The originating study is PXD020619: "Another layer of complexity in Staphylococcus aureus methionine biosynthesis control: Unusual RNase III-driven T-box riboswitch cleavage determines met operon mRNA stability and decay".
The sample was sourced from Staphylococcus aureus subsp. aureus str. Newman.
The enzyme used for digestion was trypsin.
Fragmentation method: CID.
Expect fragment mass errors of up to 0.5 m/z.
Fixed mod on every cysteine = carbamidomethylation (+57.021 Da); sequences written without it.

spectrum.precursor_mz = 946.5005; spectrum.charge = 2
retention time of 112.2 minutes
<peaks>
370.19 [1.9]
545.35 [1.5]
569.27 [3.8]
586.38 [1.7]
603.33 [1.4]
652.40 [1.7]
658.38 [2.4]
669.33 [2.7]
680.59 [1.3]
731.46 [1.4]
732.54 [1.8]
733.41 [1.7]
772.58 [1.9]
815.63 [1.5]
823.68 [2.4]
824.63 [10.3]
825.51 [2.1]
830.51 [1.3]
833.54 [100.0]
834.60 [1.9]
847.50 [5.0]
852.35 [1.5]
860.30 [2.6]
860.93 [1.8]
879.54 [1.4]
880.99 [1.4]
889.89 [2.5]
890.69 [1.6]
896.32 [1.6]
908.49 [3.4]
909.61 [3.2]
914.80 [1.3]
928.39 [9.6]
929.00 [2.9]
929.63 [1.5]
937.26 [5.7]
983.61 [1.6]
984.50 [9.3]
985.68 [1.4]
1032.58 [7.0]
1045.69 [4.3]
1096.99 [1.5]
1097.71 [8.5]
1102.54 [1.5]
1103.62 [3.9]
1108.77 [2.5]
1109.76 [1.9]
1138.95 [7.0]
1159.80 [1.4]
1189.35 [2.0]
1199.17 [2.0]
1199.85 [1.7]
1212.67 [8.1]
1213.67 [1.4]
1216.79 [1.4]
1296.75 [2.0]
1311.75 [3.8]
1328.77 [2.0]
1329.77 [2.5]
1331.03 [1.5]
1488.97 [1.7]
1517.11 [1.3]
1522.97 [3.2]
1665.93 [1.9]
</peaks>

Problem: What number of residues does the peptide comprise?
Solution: It has 17 residues.

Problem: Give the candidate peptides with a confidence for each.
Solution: LLPGSLVDIHNFTDANR[+10.0083]
Assignment confidence: near certain
Runners-up: nothing close

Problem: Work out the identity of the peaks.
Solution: 833.54 (y15^2), 824.63 (y15-18^2), 984.50 (y8), 1097.71 (y9), 1212.67 (y10), 847.50 (y7), 1045.69 (b10), 569.27 (y5-17), 1311.75 (y11), 1522.97 (b14), 586.38 (y5), 985.68 (y8 13C), 1213.67 (y10 13C)

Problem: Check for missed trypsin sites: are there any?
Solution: No missed sites.

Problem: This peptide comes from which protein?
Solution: DNA-directed RNA polymerase subunit beta' (rpoC, P60284), residues 1092 to 1108.